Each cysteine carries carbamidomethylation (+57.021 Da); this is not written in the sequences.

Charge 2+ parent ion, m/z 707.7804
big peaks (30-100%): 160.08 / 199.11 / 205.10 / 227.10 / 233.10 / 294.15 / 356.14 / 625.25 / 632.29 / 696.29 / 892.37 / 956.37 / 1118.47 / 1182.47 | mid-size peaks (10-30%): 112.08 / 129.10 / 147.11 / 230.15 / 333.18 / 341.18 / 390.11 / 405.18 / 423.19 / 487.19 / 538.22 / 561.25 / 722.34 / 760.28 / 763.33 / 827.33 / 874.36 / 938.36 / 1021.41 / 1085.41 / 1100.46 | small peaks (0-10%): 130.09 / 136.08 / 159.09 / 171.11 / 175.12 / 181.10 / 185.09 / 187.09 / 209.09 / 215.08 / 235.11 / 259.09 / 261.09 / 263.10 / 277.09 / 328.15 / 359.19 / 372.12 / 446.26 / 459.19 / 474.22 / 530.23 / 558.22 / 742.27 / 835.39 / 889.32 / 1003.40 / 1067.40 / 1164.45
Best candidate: MTPEEMASDEM[Oxidation]K
Probability: 99%
Modifications: oxidation on M11 | Precursor error: +0.0 ppm | Backbone bonds with an ion: 10 of 11 | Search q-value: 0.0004 | Residues whose order the peaks leave open: M1-T2
Peaks accounted for:
356.14 int. PEE
1118.47 y10-64
205.10 a2
1182.47 y10
892.37 y8-64
956.37 y8
696.29 y6
294.15 y2
233.10 b2
625.25 y5
632.29 y6-64
763.33 y7-64
1021.41 y9-64
827.33 y7
129.10 y1-18
1085.41 y9
561.25 y5-64
147.11 y1
487.19 int. PEEM
230.15 y2-64
405.18 y3-18
423.19 y3
938.36 y8-18
538.22 y4
130.09 y1-17
558.22 int. PEEMA
359.19 y3-64
1164.45 y10-18
474.22 y4-64
1067.40 y9-18
328.15 int. TPE
459.19 b4
215.08 b2-18

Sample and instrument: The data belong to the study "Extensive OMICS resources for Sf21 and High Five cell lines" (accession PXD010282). The study's record names Spodoptera frugiperda and Trichoplusia ni. Sample conditions: strain: Sf21; material: cells; extract: tryptic peptides, high pH reversed-phase prefractionated; method: MaxQuant Andromeda peak list, HCD FTMS. Digestion: trypsin. Processing: isotope clusters collapsed and converted to charge 1; other peaks left as measured.